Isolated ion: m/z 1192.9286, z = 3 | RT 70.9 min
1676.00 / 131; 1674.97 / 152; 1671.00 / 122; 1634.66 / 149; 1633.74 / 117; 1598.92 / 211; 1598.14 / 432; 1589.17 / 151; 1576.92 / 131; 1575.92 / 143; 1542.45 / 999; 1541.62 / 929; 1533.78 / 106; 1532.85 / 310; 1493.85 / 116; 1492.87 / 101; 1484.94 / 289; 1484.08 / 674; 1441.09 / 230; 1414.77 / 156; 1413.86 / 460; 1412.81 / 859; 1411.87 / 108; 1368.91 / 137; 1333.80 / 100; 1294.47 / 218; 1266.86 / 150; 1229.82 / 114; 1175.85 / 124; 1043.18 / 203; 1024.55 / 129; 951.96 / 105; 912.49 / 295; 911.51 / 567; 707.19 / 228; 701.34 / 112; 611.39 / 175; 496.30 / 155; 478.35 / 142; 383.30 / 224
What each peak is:
701.34  y6
911.51  y8
1024.55  y9
1412.81  y13
707.19  y13 2+
1575.92  y14
1674.97  y15
1043.18  y19 2+
1411.87  y26 2+
1484.08  y28 2+
1541.62  y29 2+
1598.14  y30 2+
1633.74  y31 2+
383.30  b4
496.30  b5
611.39  b6
1492.87  b15
951.96  b19 2+
1333.80  b26 2+
478.35  b5-H2O
912.49  y8 iso1
1413.86  y13 iso1
1493.85  b15 iso1
1576.92  y14 iso1
1676.00  y15 iso1
First choice: TPLAIN[Deamidated]SGSGFAFIDHTGDVYPSGFLPIHC[Carbamidomethyl]GSIK [low]
Neutral mass: 3575.764 Da

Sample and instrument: Material from Cutibacterium granulosum DSM 20700 was analysed. Digestion of the proteins employed trypsin. For these measurements the instrument was Orbitrap Fusion Lumos and fragmentation was done by CID. MS2 resolution: low (0.5 m/z tolerance).